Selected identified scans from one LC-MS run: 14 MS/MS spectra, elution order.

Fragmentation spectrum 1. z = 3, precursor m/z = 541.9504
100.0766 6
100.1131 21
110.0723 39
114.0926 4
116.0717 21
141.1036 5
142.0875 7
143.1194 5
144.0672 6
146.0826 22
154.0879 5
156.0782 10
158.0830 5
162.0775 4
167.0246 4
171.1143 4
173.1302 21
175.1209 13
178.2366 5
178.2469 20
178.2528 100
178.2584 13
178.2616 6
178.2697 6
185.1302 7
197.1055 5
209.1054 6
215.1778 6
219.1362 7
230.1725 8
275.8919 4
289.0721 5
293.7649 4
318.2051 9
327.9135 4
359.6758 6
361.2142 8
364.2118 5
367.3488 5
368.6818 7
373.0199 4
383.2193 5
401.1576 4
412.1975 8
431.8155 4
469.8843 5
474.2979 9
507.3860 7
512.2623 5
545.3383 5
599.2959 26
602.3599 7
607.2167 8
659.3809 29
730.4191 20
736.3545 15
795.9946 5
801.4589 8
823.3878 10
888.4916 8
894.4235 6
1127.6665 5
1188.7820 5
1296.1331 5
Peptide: [TMT6plex]-MIAGGAASHSEHAR [secure]
Chemical formula: C64[13C]4H111N22[15N]O21S
Observed mass: 1622.829 Da
Order not fixed by the main ion series: H12-A13
Assigned peaks: imm. H at 110.0723, y1 at 175.1209, whole tag at 230.1725, y6-H2O^2 at 359.6758, b1 at 361.2142, y6^2 at 368.6818, y3 at 383.2193, y7^2 at 412.1975, b2 at 474.2979, y4 at 512.2623, b3 at 545.3383, y5 at 599.2959, b4 at 602.3599, b5 at 659.3809, b6 at 730.4191, y6 at 736.3545, b7 at 801.4589, y7 at 823.3878, b8 at 888.4916, y8 at 894.4235

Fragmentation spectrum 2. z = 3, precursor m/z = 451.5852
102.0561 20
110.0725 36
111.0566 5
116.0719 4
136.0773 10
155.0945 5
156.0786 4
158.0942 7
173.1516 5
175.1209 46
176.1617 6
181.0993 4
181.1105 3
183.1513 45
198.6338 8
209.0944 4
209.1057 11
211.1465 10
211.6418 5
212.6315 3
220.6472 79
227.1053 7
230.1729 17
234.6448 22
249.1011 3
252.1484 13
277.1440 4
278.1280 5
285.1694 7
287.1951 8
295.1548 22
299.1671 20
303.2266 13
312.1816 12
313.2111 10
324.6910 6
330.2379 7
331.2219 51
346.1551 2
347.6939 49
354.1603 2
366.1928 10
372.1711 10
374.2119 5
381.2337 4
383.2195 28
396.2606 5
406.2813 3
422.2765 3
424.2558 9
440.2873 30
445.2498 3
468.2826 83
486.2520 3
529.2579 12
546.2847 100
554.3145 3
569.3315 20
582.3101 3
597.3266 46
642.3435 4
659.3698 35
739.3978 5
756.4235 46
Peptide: [TMT6plex]-THEPIYAHR [secure]
Chemical formula: C58[13C]4H94N17[15N]O16
Observed mass: 1351.734 Da
Order not fixed by the main ion series: none
Assigned peaks: imm. E at 102.0561, imm. H at 110.0725, imm. Y at 136.0773, y1-NH3 at 158.0942, y1 at 175.1209, internal AH-CO at 181.1105, internal PI-CO at 183.1513, internal EP-H2O at 209.0944, internal AH at 209.1057, internal PI at 211.1465, internal EP at 227.1053, whole tag at 230.1729, b2^2 at 234.6448, y2-NH3 at 295.1548, b3^2 at 299.1671, a1 at 303.2266, y2 at 312.1816, b1 at 331.2219, b4^2 at 347.6939, y3-NH3 at 366.1928, internal YAH at 372.1711, internal PIY at 374.2119, y3 at 383.2195, a2 at 440.2873, internal PIYA at 445.2498, b2 at 468.2826, y4-NH3 at 529.2579, y4 at 546.2847, a3 at 569.3315, internal PIYAH at 582.3101, b3 at 597.3266, y5-NH3 at 642.3435, y5 at 659.3698, y6-NH3 at 739.3978, y6 at 756.4235

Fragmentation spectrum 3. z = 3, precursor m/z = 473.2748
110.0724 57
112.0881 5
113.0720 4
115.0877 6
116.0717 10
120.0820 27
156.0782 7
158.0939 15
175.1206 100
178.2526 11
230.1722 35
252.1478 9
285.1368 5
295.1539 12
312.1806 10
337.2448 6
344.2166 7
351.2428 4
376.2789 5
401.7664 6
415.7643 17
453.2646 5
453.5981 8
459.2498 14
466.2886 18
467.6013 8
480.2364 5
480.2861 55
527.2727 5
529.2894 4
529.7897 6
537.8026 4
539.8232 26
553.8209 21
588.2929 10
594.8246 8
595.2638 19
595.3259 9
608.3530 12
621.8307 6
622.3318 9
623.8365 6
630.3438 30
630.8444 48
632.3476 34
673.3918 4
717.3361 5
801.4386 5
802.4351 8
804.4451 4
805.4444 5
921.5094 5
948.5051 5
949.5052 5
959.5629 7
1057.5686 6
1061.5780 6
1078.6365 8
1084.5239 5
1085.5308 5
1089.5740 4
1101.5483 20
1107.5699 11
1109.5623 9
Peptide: [TMT6plex]-NK[TMT6plex]EEFHR [secure]
Chemical formula: C57[13C]8H102N16[15N]2O17
Observed mass: 1416.803 Da
Order not fixed by the main ion series: none
Assigned peaks: imm. H at 110.0724, imm. R-NH3 at 112.0881, imm. F at 120.0820, y1-NH3 at 158.0939, y1 at 175.1206, whole tag at 230.1722, internal FH at 285.1368, y2-NH3 at 295.1539, y2 at 312.1806, b1 at 344.2166, b2^2 at 351.2428, b3^2 at 415.7643, y3 at 459.2498, precursor-NH3^3 at 467.6013, b4^2 at 480.2861, y6-NH3^2 at 529.2894, y6^2 at 537.8026, b5^2 at 553.8209, y4 at 588.2929, y5 at 717.3361, b4 at 959.5629, y6-NH3 at 1057.5686

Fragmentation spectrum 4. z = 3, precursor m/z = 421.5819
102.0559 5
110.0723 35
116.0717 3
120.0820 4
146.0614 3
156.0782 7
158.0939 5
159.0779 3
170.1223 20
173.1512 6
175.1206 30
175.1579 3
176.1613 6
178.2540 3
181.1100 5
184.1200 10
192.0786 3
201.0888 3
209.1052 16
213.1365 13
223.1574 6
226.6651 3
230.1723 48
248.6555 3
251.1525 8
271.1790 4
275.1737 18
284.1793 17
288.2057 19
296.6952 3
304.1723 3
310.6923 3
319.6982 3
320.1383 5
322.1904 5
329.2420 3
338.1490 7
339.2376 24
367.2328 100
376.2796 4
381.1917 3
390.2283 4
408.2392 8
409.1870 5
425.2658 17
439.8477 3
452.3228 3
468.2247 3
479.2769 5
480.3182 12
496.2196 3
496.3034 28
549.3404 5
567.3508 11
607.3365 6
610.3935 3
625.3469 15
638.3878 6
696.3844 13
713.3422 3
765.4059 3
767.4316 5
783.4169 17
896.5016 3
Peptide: [TMT6plex]-HISAEAHLR [secure]
Chemical formula: C52[13C]4H92N17[15N]O15
Observed mass: 1261.724 Da
Order not fixed by the main ion series: none
Assigned peaks: imm. E at 102.0559, imm. H at 110.0723, y1-NH3 at 158.0939, internal SA at 159.0779, y1 at 175.1206, internal AH-CO at 181.1100, b1^2 at 184.1200, internal AE at 201.0888, internal AH at 209.1052, y3^2 at 213.1365, internal HL-CO at 223.1574, whole tag at 230.1723, y4^2 at 248.6555, internal HL at 251.1525, y2-NH3 at 271.1790, b3-H2O^2 at 275.1737, b3^2 at 284.1793, y2 at 288.2057, y5-H2O^2 at 304.1723, b4-H2O^2 at 310.6923, b4^2 at 319.6982, internal EAH-H2O at 320.1383, internal AHL at 322.1904, internal EAH at 338.1490, a1 at 339.2376, b1 at 367.2328, y3-NH3 at 408.2392, internal AEAH at 409.1870, y3 at 425.2658, a2 at 452.3228, y4-NH3 at 479.2769, b2 at 480.3182, y4 at 496.3034, b3-H2O at 549.3404, b3 at 567.3508, y5-H2O at 607.3365, a4 at 610.3935, y5 at 625.3469, b4 at 638.3878, y6 at 696.3844, y7-H2O at 765.4059, b5 at 767.4316, y7 at 783.4169, y8 at 896.5016

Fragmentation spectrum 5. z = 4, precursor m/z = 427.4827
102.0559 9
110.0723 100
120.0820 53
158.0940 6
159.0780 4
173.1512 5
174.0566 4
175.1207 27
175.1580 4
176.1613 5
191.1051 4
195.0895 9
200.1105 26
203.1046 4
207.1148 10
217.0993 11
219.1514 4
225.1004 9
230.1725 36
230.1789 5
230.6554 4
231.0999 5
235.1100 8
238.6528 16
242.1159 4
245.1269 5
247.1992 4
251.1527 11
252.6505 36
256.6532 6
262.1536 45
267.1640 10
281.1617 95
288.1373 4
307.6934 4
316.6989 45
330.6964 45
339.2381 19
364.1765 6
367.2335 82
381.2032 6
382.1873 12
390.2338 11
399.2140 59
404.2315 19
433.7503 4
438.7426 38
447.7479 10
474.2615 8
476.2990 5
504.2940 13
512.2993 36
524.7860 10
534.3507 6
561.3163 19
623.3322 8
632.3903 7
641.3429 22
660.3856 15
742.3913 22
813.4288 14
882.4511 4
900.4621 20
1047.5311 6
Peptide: [TMT6plex]-HHGVFSATELHSR [secure]
Chemical formula: C72[13C]4H116N23[15N]O21
Observed mass: 1705.902 Da
Order not fixed by the main ion series: none
Assigned peaks: imm. E at 102.0559, imm. H at 110.0723, imm. F at 120.0820, y1-NH3 at 158.0940, internal SA at 159.0780, y1 at 175.1207, y3-H2O^2 at 191.1051, internal HG at 195.0895, y3^2 at 200.1105, internal TE-CO at 203.1046, internal FS-CO at 207.1148, internal FS-H2O at 217.0993, internal HS at 225.1004, whole tag at 230.1725, internal TE at 231.0999, internal FS at 235.1100, y2-NH3 at 245.1269, internal LH at 251.1527, b2^2 at 252.6505, y4^2 at 256.6532, y2 at 262.1536, b3^2 at 281.1617, b4^2 at 330.6964, a1 at 339.2381, b1 at 367.2335, y3-H2O at 381.2032, y3-NH3 at 382.1873, y3 at 399.2140, b5^2 at 404.2315, b6-H2O^2 at 438.7426, b6^2 at 447.7479, b7-H2O^2 at 474.2615, a2 at 476.2990, b2 at 504.2940, y4 at 512.2993, b8-H2O^2 at 524.7860, b3 at 561.3163, y5-H2O at 623.3322, a4 at 632.3903, y5 at 641.3429, b4 at 660.3856, y6 at 742.3913, y7 at 813.4288, y8-H2O at 882.4511, y8 at 900.4621, y9 at 1047.5311

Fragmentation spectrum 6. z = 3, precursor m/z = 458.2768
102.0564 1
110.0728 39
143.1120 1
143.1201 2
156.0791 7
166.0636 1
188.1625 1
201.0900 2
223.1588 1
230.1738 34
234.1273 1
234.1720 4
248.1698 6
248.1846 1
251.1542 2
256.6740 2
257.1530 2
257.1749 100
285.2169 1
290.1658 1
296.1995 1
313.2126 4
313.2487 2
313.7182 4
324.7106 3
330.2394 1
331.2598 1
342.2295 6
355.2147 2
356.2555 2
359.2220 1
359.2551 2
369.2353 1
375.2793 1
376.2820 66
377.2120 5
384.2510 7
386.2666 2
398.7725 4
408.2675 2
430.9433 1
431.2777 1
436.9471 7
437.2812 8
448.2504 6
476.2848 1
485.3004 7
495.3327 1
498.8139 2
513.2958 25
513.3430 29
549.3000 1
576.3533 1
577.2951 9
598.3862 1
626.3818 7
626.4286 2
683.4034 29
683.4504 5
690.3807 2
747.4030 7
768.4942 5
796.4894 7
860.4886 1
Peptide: [TMT6plex]-M[Oxidation]AELGLHK[TMT6plex] [secure]
Chemical formula: C55[13C]8H107N13[15N]2O16S
Observed mass: 1371.809 Da
Order not fixed by the main ion series: none
Assigned peaks: imm. E at 102.0564, imm. H at 110.0728, internal AE at 201.0900, internal LH-CO at 223.1588, whole tag at 230.1738, internal LH at 251.1542, y2^2 at 257.1749, y3^2 at 313.7182, y4^2 at 342.2295, y1-NH3 at 359.2551, y1 at 376.2820, b1 at 377.2120, b2-CH4SO at 384.2510, y5^2 at 398.7725, precursor-CH4SO^3 at 436.9471, precursor-CH4SO^3 M+1 at 437.2812, b2 at 448.2504, y2-H2O at 495.3327, y7^2 at 498.8139, b3-CH4SO at 513.2958, y2 at 513.3430, a3 at 549.3000, b3 at 577.2951, b4-CH4SO at 626.3818, y3 at 626.4286, b5-CH4SO at 683.4034, y4 at 683.4504, b4 at 690.3807, b5 at 747.4030, b6-CH4SO at 796.4894, b6 at 860.4886

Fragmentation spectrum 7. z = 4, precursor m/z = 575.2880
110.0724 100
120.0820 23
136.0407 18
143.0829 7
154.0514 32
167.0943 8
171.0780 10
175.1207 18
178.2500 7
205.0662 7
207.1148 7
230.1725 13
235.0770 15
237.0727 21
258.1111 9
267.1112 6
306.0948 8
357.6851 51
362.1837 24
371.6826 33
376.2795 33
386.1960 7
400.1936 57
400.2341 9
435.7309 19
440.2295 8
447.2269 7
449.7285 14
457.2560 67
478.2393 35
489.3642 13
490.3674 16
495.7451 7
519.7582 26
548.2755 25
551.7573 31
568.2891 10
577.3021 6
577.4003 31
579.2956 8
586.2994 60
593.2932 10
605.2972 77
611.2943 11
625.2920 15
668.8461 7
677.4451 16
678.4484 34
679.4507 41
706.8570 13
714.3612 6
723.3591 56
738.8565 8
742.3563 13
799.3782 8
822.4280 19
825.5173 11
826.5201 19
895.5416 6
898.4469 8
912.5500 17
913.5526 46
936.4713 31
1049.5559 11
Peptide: [TMT6plex]-C[Carbamidomethyl]GTGHGVGM[Oxidation]FLNVHEGPQR [secure]
Chemical formula: C94[13C]4H153N30[15N]O29S2
Observed mass: 2297.123 Da
Order not fixed by the main ion series: C1-G2, P17-Q18
Assigned peaks: imm. H at 110.0724, imm. F at 120.0820, y1 at 175.1207, internal GM[Oxidation] at 205.0662, whole tag at 230.1725, internal HE at 267.1112, y6^2 at 362.1837, b5^2 at 371.6826, b6^2 at 400.1936, y3 at 400.2341, y4-NH3 at 440.2295, b2 at 447.2269, b7^2 at 449.7285, y4 at 457.2560, b8^2 at 478.2393, b3 at 548.2755, b9^2 at 551.7573, y5-H2O at 568.2891, a4 at 577.3021, y5 at 586.2994, b4 at 605.2972, b10^2 at 625.2920, a5 at 714.3612, y6 at 723.3591, b12^2 at 738.8565, b5 at 742.3563, b6 at 799.3782, y7 at 822.4280, b7 at 898.4469, y8 at 936.4713, y9 at 1049.5559

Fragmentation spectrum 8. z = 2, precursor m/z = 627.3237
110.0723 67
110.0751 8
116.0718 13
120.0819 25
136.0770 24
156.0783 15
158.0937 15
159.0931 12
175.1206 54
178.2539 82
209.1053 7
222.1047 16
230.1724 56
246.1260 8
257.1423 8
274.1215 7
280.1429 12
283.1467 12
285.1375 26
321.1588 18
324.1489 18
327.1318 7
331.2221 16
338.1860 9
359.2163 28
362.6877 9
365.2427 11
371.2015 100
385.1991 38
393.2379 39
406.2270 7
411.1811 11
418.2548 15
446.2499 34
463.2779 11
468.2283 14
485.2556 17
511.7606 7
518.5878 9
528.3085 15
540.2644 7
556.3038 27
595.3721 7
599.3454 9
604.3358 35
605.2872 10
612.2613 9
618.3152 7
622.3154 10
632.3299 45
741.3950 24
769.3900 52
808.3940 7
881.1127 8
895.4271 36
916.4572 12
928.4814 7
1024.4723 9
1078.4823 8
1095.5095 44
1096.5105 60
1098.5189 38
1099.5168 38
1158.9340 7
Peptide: [TMT6plex]-ESWHFYR [secure]
Chemical formula: C57[13C]4H81N14[15N]O14
Observed mass: 1252.633 Da
Order not fixed by the main ion series: none
Assigned peaks: imm. H at 110.0723, imm. F at 120.0819, imm. Y at 136.0770, y1-NH3 at 158.0937, imm. W at 159.0931, y1 at 175.1206, whole tag at 230.1724, internal SW-CO at 246.1260, internal HF-CO at 257.1423, internal SW at 274.1215, internal HF at 285.1375, y2-NH3 at 321.1588, internal WH at 324.1489, a1 at 331.2221, y2 at 338.1860, b1 at 359.2163, b4^2 at 385.1991, internal SWH at 411.1811, a2 at 418.2548, b2 at 446.2499, y3-NH3 at 468.2283, y3 at 485.2556, b6^2 at 540.2644, a3 at 604.3358, y4-NH3 at 605.2872, precursor-H2O^2 at 618.3152, y4 at 622.3154, b3 at 632.3299, a4 at 741.3950, b4 at 769.3900, y5 at 808.3940, y6 at 895.4271, b5 at 916.4572

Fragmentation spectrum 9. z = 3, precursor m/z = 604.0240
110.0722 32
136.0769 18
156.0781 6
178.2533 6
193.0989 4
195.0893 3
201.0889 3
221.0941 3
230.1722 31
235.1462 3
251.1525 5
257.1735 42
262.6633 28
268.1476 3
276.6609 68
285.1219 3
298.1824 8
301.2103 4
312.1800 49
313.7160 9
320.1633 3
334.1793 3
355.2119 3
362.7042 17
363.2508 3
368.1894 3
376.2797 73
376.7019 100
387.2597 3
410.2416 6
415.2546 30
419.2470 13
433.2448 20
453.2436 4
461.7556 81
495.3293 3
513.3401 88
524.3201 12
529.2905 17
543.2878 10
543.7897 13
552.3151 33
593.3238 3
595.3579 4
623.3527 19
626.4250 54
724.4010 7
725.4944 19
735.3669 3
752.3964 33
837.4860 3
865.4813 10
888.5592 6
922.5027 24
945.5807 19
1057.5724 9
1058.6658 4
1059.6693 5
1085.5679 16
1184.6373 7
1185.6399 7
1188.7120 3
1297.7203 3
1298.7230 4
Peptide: [TMT6plex]-ANHAEIGYVLHK[TMT6plex] [secure]
Chemical formula: C77[13C]8H134N20[15N]2O21
Observed mass: 1809.050 Da
Order not fixed by the main ion series: none
Assigned peaks: imm. H at 110.0722, imm. Y at 136.0769, internal GY-CO at 193.0989, internal AE at 201.0889, internal GY at 221.0941, whole tag at 230.1722, internal LH at 251.1525, y2^2 at 257.1735, b3-NH3^2 at 268.1476, b3^2 at 276.6609, b1 at 301.2103, b4^2 at 312.1800, y3^2 at 313.7160, internal GYV at 320.1633, internal IGY at 334.1793, y4^2 at 363.2508, b5-NH3^2 at 368.1894, y1 at 376.2797, b5^2 at 376.7019, a2 at 387.2597, b2 at 415.2546, b6^2 at 433.2448, b7-NH3^2 at 453.2436, b7^2 at 461.7556, y2-H2O at 495.3293, y2 at 513.3401, a3 at 524.3201, b8^2 at 543.2878, b8^2 M+1 at 543.7897, b3 at 552.3151, a4 at 595.3579, b4 at 623.3527, y3 at 626.4250, a5 at 724.4010, y4 at 725.4944, b5-NH3 at 735.3669, b5 at 752.3964, a6 at 837.4860, b6 at 865.4813, y5 at 888.5592, b7 at 922.5027, y6 at 945.5807, a8 at 1057.5724, y7 at 1058.6658, y7 M+1 at 1059.6693, b8 at 1085.5679, b9 at 1184.6373, b9 M+1 at 1185.6399, b10 at 1297.7203, b10 M+1 at 1298.7230

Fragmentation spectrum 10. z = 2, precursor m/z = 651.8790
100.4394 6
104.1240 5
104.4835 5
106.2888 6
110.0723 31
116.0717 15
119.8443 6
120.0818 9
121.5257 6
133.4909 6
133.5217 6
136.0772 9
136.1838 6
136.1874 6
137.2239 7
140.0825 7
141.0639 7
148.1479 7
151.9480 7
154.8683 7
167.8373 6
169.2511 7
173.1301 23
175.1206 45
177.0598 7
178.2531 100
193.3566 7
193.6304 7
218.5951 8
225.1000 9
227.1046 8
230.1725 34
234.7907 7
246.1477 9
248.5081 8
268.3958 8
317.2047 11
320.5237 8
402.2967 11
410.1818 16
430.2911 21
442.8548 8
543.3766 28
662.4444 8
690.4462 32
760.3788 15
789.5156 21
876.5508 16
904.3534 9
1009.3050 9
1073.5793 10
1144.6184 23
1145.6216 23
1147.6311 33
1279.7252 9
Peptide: [TMT6plex]-SLLFVSHDR [secure]
Chemical formula: C56[13C]4H96N15[15N]O16
Observed mass: 1301.743 Da
Order not fixed by the main ion series: H7-D8
Assigned peaks: imm. H at 110.0723, imm. F at 120.0818, y1 at 175.1206, whole tag at 230.1725, b1 at 317.2047, a2 at 402.2967, y3-NH3 at 410.1818, b2 at 430.2911, b3 at 543.3766, b4 at 690.4462, y6 at 760.3788, b5 at 789.5156, b6 at 876.5508

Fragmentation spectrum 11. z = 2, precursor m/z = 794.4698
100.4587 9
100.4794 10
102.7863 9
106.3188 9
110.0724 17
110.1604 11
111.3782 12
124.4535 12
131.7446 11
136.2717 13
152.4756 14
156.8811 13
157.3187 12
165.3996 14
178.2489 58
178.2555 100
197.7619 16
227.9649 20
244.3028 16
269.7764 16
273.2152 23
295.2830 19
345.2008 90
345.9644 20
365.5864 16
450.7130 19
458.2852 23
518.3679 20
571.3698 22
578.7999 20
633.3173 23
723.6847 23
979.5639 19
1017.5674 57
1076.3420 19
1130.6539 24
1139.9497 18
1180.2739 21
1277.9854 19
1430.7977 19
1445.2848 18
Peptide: [TMT6plex]-DILPNGNLHPIR [probable]
Chemical formula: C68[13C]4H119N20[15N]O19
Observed mass: 1586.925 Da
Order not fixed by the main ion series: P4-R12
Assigned peaks: imm. H at 110.0724, b1 at 345.2008, b2 at 458.2852, b3 at 571.3698, internal PNGNLH at 633.3173, y9 at 1017.5674, y10 at 1130.6539

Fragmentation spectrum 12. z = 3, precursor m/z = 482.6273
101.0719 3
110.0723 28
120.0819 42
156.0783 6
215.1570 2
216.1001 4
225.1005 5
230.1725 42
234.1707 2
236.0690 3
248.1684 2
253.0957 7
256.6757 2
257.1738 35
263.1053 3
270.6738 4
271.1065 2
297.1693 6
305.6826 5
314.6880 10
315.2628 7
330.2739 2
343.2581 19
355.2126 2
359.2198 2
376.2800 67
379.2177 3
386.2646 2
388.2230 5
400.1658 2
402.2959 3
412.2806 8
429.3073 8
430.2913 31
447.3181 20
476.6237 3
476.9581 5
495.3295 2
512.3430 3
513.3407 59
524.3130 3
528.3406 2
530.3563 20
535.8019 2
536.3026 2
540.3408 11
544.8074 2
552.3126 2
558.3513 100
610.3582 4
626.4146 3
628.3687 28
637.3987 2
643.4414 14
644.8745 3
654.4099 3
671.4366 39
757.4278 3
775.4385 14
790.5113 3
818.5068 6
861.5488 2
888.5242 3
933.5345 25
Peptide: [TMT6plex]-LSQLFDHK[TMT6plex] [secure]
Chemical formula: C61[13C]8H110N14[15N]2O17
Observed mass: 1444.860 Da
Order not fixed by the main ion series: none
Assigned peaks: imm. Q at 101.0719, imm. H at 110.0723, imm. F at 120.0819, internal SQ at 216.1001, internal DH-CO at 225.1005, whole tag at 230.1725, internal DH at 253.0957, y2^2 at 257.1738, internal FD at 263.1053, y3-H2O^2 at 305.6826, y3^2 at 314.6880, a1 at 315.2628, b1 at 343.2581, y1 at 376.2800, y4-H2O^2 at 379.2177, y4^2 at 388.2230, internal FDH at 400.1658, a2 at 402.2959, b2-H2O at 412.2806, b2 at 430.2913, precursor-H2O^3 at 476.6237, y2-H2O at 495.3295, y2 at 513.3407, a3 at 530.3563, b7^2 at 535.8019, b7^2 M+1 at 536.3026, b3-H2O at 540.3408, y7^2 at 552.3126, b3 at 558.3513, y3-H2O at 610.3582, y3 at 628.3687, a4 at 643.4414, b4-NH3 at 654.4099, b4 at 671.4366, y4-H2O at 757.4278, y4 at 775.4385, a5 at 790.5113, b5 at 818.5068, y5 at 888.5242, b6 at 933.5345

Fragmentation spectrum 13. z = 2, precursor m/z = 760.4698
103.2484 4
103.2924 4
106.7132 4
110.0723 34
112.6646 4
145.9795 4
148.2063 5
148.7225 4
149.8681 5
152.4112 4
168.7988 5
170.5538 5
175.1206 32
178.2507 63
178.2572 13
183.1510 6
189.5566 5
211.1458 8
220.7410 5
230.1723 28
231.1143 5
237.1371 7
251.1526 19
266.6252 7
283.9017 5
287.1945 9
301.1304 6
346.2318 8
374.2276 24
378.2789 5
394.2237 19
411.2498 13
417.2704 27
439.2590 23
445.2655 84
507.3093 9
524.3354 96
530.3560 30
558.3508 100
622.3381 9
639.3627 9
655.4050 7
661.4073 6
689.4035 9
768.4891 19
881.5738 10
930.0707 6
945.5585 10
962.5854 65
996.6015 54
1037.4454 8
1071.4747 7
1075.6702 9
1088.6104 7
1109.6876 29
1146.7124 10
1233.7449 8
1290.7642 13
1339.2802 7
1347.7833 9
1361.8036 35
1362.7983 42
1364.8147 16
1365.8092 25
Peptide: [TMT6plex]-GSAIPLIDLHVR [secure]
Chemical formula: C66[13C]4H119N18[15N]O18
Observed mass: 1518.925 Da
Order not fixed by the main ion series: H10-V11
Assigned peaks: imm. H at 110.0723, y1 at 175.1206, internal IP-CO at 183.1510, internal IP at 211.1458, whole tag at 230.1723, internal HV at 237.1371, internal LH at 251.1526, b1 at 287.1945, a2 at 346.2318, b2 at 374.2276, y3-NH3 at 394.2237, y3 at 411.2498, a3 at 417.2704, internal PLID at 439.2590, b3 at 445.2655, y4-NH3 at 507.3093, y4 at 524.3354, a4 at 530.3560, b4 at 558.3508, y5-NH3 at 622.3381, y5 at 639.3627, b5 at 655.4050, internal PLIDLH at 689.4035, b6 at 768.4891, b7 at 881.5738, y8-NH3 at 945.5585, y8 at 962.5854, b8 at 996.6015, y9 at 1075.6702, b9 at 1109.6876, y10 at 1146.7124, y11 at 1233.7449

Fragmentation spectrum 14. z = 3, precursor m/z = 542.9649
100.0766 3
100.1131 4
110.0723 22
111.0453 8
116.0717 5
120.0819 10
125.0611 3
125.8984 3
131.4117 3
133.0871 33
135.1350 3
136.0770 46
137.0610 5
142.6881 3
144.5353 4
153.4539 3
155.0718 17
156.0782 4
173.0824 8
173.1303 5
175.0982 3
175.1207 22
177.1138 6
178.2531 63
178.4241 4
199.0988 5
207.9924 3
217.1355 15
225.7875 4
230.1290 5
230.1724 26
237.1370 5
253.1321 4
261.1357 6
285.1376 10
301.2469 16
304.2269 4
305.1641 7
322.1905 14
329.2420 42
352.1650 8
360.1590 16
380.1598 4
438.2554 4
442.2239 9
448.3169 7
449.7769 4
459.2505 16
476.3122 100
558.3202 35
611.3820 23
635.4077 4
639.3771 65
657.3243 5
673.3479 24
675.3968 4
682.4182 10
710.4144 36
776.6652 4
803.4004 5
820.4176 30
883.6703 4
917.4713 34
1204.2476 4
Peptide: [TMT6plex]-VFYAPFDVHFR [secure]
Chemical formula: C78[13C]4H112N17[15N]O17
Observed mass: 1625.873 Da
Order not fixed by the main ion series: none
Assigned peaks: imm. H at 110.0723, imm. F at 120.0819, imm. Y at 136.0770, y1 at 175.1207, y3^2 at 230.1290, whole tag at 230.1724, internal VH at 237.1370, internal HF at 285.1376, a1 at 301.2469, y2-NH3 at 305.1641, y2 at 322.1905, b1 at 329.2420, internal DVH at 352.1650, internal PFD at 360.1590, y3-NH3 at 442.2239, a2 at 448.3169, y3 at 459.2505, b2 at 476.3122, y4 at 558.3202, a3 at 611.3820, b3 at 639.3771, y5 at 673.3479, a4 at 682.4182, b4 at 710.4144, y6 at 820.4176, y7 at 917.4713

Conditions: Organism(s): Desulfitobacterium hafniense DCB-2. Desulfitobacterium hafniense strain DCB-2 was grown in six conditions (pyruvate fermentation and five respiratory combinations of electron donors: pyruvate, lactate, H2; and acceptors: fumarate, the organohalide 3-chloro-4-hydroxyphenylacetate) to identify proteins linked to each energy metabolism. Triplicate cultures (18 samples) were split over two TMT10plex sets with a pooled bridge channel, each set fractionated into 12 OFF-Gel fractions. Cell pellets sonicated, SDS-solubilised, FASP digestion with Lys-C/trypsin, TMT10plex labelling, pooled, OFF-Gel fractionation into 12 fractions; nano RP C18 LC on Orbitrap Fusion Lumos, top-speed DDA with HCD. The peptides result from digestion with trypsin. Recorded with HCD fragmentation (instrument: Orbitrap Fusion Lumos).